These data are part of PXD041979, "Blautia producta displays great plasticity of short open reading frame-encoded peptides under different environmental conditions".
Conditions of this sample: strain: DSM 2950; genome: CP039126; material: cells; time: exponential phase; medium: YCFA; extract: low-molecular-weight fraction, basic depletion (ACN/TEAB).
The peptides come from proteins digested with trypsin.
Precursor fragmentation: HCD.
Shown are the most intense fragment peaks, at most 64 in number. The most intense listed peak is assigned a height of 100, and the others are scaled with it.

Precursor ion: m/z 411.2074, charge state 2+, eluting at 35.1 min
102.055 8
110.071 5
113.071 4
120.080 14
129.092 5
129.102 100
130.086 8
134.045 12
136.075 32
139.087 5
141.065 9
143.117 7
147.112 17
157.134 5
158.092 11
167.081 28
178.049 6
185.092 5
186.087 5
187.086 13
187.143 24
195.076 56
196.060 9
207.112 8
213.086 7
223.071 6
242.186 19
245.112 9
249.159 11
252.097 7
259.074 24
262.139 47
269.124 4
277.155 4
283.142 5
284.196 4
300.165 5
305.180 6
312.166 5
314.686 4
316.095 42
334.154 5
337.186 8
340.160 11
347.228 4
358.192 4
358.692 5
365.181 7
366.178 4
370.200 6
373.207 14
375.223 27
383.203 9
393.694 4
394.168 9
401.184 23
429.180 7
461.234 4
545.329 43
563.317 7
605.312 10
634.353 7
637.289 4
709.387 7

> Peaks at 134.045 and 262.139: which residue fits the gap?
The peaks are 128.094 apart, matching lysine (K) with residue mass 128.095.

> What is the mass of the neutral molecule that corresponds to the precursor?
By the relation M = (m/z − 1.00728) × 2, M is 820.400 Da.

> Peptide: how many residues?
A total of 7 residues.

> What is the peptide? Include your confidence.
EM(+15.99)GLLKD
Certainty: 0.99

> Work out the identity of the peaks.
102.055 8 a1+
110.071 5 unknown
113.071 4 unknown
120.080 14 unknown
129.092 5 unknown
129.102 100 unknown
130.086 8 unknown
134.045 12 y1+
136.075 32 unknown
139.087 5 unknown
141.065 9 unknown
143.117 7 unknown
147.112 17 unknown
157.134 5 unknown
158.092 11 unknown
167.081 28 unknown
178.049 6 unknown
185.092 5 unknown
186.087 5 unknown
187.086 13 unknown
187.143 24 unknown
195.076 56 unknown
196.060 9 unknown
207.112 8 unknown
213.086 7 b2-CH4SO+
223.071 6 unknown
242.186 19 unknown
245.112 9 y2-NH3+
249.159 11 unknown
252.097 7 unknown
259.074 24 b2-H2O+
262.139 47 y2+
269.124 4 unknown
277.155 4 unknown
283.142 5 unknown
284.196 4 internal GLL
300.165 5 unknown
305.180 6 unknown
312.166 5 unknown
314.686 4 unknown
316.095 42 b3-H2O+
334.154 5 unknown
337.186 8 unknown
340.160 11 unknown
347.228 4 unknown
358.192 4 y3-NH3+
358.692 5 unknown
365.181 7 unknown
366.178 4 unknown
370.200 6 unknown
373.207 14 unknown
375.223 27 y3+
383.203 9 unknown
393.694 4 unknown
394.168 9 unknown
401.184 23 unknown
429.180 7 b4-H2O+
461.234 4 unknown
545.329 43 y5+
563.317 7 unknown
605.312 10 unknown
634.353 7 unknown
637.289 4 unknown
709.387 7 unknown

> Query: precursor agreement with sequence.
Theory gives m/z 411.2073; the error is then +0.2 ppm.

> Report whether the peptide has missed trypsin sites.
The count is 1, after K6.

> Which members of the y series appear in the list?
y1, y2, y3 and y5.

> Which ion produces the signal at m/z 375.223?
The ion y3+ gives the peak at m/z 375.223; it corresponds to the last 3 residues (LKD), charge 1+.